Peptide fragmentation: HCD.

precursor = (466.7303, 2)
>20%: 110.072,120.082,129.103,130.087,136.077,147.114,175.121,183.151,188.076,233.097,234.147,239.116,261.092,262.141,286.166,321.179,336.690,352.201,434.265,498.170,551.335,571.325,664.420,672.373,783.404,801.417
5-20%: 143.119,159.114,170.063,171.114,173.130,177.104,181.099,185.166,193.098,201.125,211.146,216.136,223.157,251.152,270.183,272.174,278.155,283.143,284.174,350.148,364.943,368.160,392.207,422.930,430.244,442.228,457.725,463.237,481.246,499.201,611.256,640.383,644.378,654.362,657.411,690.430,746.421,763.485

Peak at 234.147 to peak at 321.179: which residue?
A residue mass of 87.032, that of serine (S), matches the observed gap of 87.032.

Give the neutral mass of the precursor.
Neutral mass: 931.446 Da; formula: (m/z − 1.00728) × 2.

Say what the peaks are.
110.072 [imm. H], 129.103 [y1-H2O], 130.087 [y1-NH3], 147.114 [y1], 173.130 [int(LS-CO)], 201.125 [int(LS)], 216.136 [y2-H2O], 223.157 [int(HL-CO)], 233.097 [a2], 234.147 [y2], 239.116 [int(TH)], 251.152 [int(HL)], 261.092 [b2], 286.166 [y5++], 321.179 [y3], 336.690 [y6++], 350.148 [int(ETH-H2O)], 352.201 [int(THL)], 368.160 [int(ETH)], 392.207 [y7-H2O++], 434.265 [y4], 457.725 [precursor-H2O++], 481.246 [int(ETHL)], 499.201 [b4], 571.325 [y5], 654.362 [y6-H2O], 672.373 [y6], 783.404 [y7-H2O], 801.417 [y7]

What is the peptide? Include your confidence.
METHLSSK
Probability: 90%

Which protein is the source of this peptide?
L-dopachrome tautomerase (DCT, P40126), residues 506 to 513.

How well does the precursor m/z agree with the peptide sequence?
A theoretical m/z of 466.7289 puts the error at +2.9 ppm.

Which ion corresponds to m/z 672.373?
The signal at m/z 672.373 corresponds to y6, namely the last 6 residues (THLSSK), charge 1+.

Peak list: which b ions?
b2 and b4.